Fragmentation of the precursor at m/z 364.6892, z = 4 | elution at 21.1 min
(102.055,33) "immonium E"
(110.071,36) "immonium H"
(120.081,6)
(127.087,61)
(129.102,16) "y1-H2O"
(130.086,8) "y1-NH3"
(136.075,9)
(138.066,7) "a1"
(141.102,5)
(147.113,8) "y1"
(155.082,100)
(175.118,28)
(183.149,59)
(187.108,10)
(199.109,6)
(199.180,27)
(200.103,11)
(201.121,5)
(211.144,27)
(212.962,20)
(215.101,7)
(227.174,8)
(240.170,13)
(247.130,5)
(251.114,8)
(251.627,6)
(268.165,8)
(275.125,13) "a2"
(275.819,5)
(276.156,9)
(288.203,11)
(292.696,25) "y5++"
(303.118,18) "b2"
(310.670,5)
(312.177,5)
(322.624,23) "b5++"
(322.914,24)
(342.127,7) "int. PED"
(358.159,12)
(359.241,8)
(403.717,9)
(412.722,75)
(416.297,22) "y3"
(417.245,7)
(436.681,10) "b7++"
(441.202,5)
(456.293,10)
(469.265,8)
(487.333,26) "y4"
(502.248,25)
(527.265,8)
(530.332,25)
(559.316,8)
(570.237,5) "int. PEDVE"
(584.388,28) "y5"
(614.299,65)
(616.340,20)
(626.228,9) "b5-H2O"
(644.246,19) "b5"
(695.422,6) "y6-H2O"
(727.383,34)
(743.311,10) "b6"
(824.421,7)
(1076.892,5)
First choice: [Formyl]-HHPEDVEPALRK
Reliability: more likely than not
Lower-ranked matches: none

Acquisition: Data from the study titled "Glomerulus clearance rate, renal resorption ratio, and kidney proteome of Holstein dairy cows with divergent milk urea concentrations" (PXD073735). The analysed material came from Bos taurus. Sample details: strain: German Holstein; material: kidney cortex and medulla; medium: total mixed ration, 15% crude protein. The digesting enzyme was trypsin. The instrument was Q Exactive HF.